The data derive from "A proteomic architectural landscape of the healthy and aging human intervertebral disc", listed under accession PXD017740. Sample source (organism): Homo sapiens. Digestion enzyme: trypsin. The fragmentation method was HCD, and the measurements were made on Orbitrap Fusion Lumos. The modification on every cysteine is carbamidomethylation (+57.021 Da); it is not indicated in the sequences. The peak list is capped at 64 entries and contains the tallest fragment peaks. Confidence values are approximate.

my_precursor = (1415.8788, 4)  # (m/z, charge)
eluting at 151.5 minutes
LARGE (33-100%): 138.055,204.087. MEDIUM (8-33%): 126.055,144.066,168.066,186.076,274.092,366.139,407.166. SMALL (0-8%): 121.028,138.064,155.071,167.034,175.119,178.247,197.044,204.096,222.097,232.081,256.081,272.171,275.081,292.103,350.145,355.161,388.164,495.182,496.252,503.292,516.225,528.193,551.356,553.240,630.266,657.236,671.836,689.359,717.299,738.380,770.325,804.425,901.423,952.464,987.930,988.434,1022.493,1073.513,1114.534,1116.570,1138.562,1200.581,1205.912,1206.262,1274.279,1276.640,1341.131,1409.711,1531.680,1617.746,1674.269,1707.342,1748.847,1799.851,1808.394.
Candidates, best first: none found
Measured neutral mass: 5659.486 Da